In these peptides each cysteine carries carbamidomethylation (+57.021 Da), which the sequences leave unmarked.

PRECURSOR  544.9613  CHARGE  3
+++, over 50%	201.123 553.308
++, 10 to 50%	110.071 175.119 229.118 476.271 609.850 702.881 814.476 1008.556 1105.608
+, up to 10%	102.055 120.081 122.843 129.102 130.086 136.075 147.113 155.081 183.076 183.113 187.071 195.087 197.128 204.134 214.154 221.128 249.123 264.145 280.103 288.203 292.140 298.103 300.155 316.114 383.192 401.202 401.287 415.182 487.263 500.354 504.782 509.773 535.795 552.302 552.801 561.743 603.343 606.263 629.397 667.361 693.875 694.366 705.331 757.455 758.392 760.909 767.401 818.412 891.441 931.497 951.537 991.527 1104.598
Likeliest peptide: VEADIPGHGQEVLIR (99%)
PTMs: none
Chemical formula: C71H117N21O23
Calculated mass: 1631.8631 Da
Mass error: -0.6 ppm
Protein match: Myoglobin (MB, P02144)
Measured neutral mass: 1631.862 Da
Fragment matches: 553.308 = y10(2+), 201.123 = a2, 1105.608 = y10, 814.476 = y7, 229.118 = b2, 476.271 = y8(2+), 110.071 = imm(H), 609.850 = y11(2+), 1008.556 = y9, 702.881 = y13(2+), 175.119 = y1, 504.782 = y9(2+), 316.114 = int. EAD, 102.055 = imm(E), 951.537 = y8, 757.455 = y6, 298.103 = int. EAD-18, 292.140 = int. PGH, 300.155 = b3, 500.354 = y4, 401.287 = y3, 767.401 = y14(2+), 629.397 = y5, 288.203 = y2, 758.392 = y14-18(2+), 195.087 = int. GH, 415.182 = b4, 667.361 = y12(2+), 383.192 = int. DIPG, 187.071 = int. AD, 694.366 = y13-17(2+), 155.081 = int. PG, 693.875 = y13-18(2+), 991.527 = y9-17, 606.263 = int. PGHGQE

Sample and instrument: Sampled organism(s): Homo sapiens. The proteins underwent trypsin digestion. Fragmentation was carried out by HCD, with Q Exactive as the instrument.